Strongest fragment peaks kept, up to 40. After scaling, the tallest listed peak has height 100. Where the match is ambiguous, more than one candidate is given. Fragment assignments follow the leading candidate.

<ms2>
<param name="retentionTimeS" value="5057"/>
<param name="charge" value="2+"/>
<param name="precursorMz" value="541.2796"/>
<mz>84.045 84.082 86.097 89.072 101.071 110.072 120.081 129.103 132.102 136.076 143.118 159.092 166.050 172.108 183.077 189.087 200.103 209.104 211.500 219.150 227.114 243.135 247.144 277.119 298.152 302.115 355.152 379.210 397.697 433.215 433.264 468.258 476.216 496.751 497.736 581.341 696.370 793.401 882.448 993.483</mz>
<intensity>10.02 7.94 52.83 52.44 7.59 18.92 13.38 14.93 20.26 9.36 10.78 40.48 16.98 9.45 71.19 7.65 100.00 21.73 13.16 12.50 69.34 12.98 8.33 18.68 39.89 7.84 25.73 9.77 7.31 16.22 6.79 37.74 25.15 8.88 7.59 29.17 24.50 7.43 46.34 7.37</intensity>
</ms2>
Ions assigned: 227.114: y2; 298.152: y3; 468.258: y5; 581.341: y6; 696.370: y7; 882.448: y8; 200.103: b2; 496.751: b9 2+; 209.104: y2-H2O; 993.483: y9-NH3; 183.077: b2-NH3; 172.108: a2; 302.115: int. WD; 379.210: int. GIAH; 84.045: immonium Q-NH3; 86.097: immonium L/I; 101.071: immonium Q; 110.072: immonium H; 159.092: immonium W
Peptide call: AQWDIGIAHA
Confidence: 0.90
Also possible: none found
Modified residues: none; Precursor mass error: +8.7 ppm; Protein match: Histone-lysine N-methyltransferase NSD3 (NSD3, Q9BZ95); Position in protein: 366-375; Protein's organism: Homo sapiens

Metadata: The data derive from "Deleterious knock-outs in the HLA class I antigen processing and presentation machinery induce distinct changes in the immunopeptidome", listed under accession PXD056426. Organism: Homo sapiens. Conditions of this sample: strain: HAP1; material: cultured cells; extract: HLA class I immunopeptides (W6/32 immunoprecipitation). Protease treatment was omitted before the peptides were measured. These are HCD spectra acquired on Q Exactive HF.